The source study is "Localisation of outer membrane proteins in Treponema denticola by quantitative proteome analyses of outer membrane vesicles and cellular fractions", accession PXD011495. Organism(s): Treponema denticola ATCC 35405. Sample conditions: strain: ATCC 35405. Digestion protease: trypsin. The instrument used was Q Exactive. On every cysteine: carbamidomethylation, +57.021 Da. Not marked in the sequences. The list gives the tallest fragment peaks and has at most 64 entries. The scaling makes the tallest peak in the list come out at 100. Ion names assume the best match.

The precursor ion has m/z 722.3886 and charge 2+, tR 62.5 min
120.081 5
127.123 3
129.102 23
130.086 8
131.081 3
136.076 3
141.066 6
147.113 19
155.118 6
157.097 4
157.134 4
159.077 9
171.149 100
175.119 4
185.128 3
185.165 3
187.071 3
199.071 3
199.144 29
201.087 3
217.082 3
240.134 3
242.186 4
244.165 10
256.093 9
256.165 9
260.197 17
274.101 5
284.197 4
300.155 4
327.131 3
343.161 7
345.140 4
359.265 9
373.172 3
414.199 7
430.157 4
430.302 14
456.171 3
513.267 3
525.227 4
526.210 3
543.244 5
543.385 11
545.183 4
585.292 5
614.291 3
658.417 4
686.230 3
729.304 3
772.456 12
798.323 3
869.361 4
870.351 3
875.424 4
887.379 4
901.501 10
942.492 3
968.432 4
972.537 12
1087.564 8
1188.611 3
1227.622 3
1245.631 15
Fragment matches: 129.10 = y1-H2O, 130.09 = y1-NH3, 131.08 = internal GT-CO, 141.07 = internal GT-H2O, 147.11 = y1, 157.10 = internal VG, 157.13 = internal LA-CO, 159.08 = internal GT, 171.15 = a2, 185.13 = internal LA, 187.07 = internal DA, 199.07 = internal TD-H2O, 199.14 = b2, 201.09 = internal AE, 217.08 = internal TD, 242.19 = y2-H2O, 256.17 = b3, 260.20 = y2, 284.20 = internal LAV, 300.16 = internal DLA, 343.16 = internal NDL, 345.14 = internal GTDA, 359.27 = y3, 373.17 = internal VGTD, 414.20 = internal NDLA, 430.16 = internal DAEN, 430.30 = y4, 543.39 = y5, 658.42 = y6, 772.46 = y7, 901.50 = y8, 972.54 = y9, 1087.56 = y10, 1188.61 = y11, 1227.62 = y12-H2O, 1245.63 = y12
Peptide call: VVGTDAENDLAVLK (0.99)
Modifications: none
Molecular formula: C62H106N16O23
Theoretical neutral mass: 1442.7617 Da
Precursor error: +0.7 ppm
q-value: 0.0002
Protein match: Trypsin domain/PDZ domain protein (htrA-1, Q73L99)
Location: 171-184
Species: Treponema denticola
Order not fixed by the main ion series: none